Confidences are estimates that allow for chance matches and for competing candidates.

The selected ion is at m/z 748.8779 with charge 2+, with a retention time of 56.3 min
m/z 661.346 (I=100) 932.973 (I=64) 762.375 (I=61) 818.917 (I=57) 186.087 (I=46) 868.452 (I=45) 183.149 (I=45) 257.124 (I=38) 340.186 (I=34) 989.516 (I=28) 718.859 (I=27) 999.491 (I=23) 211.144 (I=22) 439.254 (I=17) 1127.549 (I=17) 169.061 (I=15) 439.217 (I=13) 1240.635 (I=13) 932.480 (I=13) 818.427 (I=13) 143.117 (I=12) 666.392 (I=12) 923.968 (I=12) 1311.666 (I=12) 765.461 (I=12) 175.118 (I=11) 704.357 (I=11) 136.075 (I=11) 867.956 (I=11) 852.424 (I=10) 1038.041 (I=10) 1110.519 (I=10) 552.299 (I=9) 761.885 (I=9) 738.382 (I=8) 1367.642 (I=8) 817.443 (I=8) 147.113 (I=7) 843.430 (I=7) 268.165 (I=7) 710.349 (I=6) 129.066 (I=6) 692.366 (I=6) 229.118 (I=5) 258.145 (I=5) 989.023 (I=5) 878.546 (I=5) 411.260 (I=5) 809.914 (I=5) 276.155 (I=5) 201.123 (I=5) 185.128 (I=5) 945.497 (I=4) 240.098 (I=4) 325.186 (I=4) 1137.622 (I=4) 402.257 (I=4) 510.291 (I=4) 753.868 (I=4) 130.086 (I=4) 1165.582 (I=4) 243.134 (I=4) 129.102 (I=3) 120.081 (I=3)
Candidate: GQALQFNWLYEK (confident)
Modifications: none
Chemical formula: C71H101N17O19
Calculated monoisotopic mass: 1495.7460 Da
Error: -3.1 ppm
Bond coverage: 10 of 11
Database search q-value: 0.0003
Measured neutral mass: 1495.741 Da
Stretches of unproven order: G1-Q2
Fragment matches:
120.081: immonium F
129.102: y1-H2O
130.086: y1-NH3
136.075: immonium Y
147.113: y1
169.061: b2-NH3
186.087: b2
240.098: b3-NH3
257.124: b3
258.145: y2-H2O
276.155: y2
439.217: y3
552.299: y4
738.382: y5
852.424: y6
999.491: y7
1110.519: y8-NH3
1127.549: y8
1240.635: y9
1311.666: y10

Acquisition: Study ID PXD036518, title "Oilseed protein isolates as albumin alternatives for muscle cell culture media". Sample details: organism: Brassica napus; material: rapeseed protein isolate; extract: alkaline extraction, acid precipitation, soluble at pH 7.2, ultrafiltration 3 kDa. The peptides come from proteins digested with trypsin. Recorded with HCD fragmentation (instrument: Orbitrap Exploris 480).